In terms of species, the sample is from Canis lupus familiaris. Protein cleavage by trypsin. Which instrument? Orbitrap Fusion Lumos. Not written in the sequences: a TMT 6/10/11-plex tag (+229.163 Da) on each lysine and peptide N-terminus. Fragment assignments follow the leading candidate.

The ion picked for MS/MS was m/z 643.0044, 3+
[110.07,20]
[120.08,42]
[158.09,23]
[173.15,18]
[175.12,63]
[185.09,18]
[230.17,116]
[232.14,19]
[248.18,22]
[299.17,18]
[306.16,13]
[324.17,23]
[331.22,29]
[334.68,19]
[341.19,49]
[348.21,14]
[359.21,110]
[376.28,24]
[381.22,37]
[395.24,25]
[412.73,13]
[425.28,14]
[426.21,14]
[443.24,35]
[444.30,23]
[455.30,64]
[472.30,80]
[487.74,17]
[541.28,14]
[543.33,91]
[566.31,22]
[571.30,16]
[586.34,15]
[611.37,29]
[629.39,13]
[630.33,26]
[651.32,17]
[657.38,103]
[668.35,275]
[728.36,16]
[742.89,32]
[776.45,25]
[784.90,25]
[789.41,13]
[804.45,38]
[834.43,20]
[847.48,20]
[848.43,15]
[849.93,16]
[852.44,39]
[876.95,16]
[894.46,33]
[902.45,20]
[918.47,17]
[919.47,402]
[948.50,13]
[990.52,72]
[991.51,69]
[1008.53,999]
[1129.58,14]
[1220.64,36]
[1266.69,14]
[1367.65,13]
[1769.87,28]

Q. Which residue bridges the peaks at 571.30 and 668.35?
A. Here the gap is 97.05, a match for proline (P) with its residue mass of 97.05.

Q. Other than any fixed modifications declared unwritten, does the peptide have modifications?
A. The answer is no.

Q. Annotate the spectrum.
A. 175.12 (y_1) | 232.14 (y_2) | 443.24 (y_4) | 571.30 (y_6) | 668.35 (y_7) | 334.68 (y_7 2+) | 412.73 (y_8 2+) | 1008.53 (y_10) | 728.36 (y_14 2+) | 784.90 (y_15 2+) | 359.21 (b_1) | 472.30 (b_2) | 543.33 (b_3) | 657.38 (b_4) | 804.45 (b_5) | 919.47 (b_6) | 630.33 (b_9 2+) | 742.89 (b_12 2+) | 848.43 (b_14 2+) | 876.95 (b_15 2+) | 158.09 (y_1-NH3) | 426.21 (y_4-NH3) | 651.32 (y_7-NH3) | 894.46 (y_9-NH3) | 990.52 (y_10-H2O) | 991.51 (y_10-NH3) | 1367.65 (y_13-NH3) | 902.45 (b_6-NH3) | 331.22 (a_1) | 444.30 (a_2) | 629.39 (a_4) | 776.45 (a_5) | 185.09 (internal-PS) | 299.17 (internal-LAN) | 341.19 (internal-PSR) | 566.31 (internal-PSRPGA) | 120.08 (imm F) | 230.17 (cleaved tag)

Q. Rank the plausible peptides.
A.
#1 ELANFDPSRPGAPNGR	99%

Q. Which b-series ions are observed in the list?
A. b1, b2, b3, b4, b5, b6, b9, b12, b14 and b15.

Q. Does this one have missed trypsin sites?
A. No site was missed.